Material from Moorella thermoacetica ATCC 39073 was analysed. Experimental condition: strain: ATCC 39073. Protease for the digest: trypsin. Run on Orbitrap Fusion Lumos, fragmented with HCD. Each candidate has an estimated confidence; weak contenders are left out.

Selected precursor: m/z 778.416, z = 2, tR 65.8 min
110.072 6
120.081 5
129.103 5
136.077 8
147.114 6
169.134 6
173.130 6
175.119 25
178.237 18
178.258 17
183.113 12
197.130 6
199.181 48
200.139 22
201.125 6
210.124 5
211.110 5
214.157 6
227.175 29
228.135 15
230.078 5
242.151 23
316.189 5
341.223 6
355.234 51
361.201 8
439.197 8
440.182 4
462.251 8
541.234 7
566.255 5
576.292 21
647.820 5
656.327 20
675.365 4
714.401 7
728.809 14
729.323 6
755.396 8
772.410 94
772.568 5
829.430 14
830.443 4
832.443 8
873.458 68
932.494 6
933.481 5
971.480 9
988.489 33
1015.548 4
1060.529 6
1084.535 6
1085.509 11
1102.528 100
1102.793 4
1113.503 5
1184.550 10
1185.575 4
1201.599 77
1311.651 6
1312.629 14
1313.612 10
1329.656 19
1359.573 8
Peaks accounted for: 1102.528 [y9] | 772.410 [y6] | 1201.599 [y10] | 873.458 [y7] | 355.234 [b3] | 199.181 [a2] | 988.489 [y8] | 227.175 [b2] | 175.119 [y1] | 242.151 [int(LQ)] | 200.139 [int(QV-CO)] | 576.292 [y4] | 656.327 [y11-H2O^2] | 1329.656 [y11] | 228.135 [int(QV)] | 1312.629 [y11-NH3] | 1085.509 [y9-NH3] | 462.251 [y3] | 361.201 [y2] | 755.396 [y6-NH3] | 1311.651 [y11-H2O] | 197.130 [int(PV)] | 169.134 [int(PV-CO)] | 214.157 [int(LQ-CO)] | 1084.535 [y9-H2O] | 230.078 [int(ND)] | 675.365 [y5]
Proposed sequence: ILQVNDTPVNTWR
Confidence: 0.99
Other candidates: -
Chemical formula: C69H110N20O21
Calculated mass: 1554.8154 Da
Explained intensity: 73%
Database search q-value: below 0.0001
Neutral mass: 1554.817 Da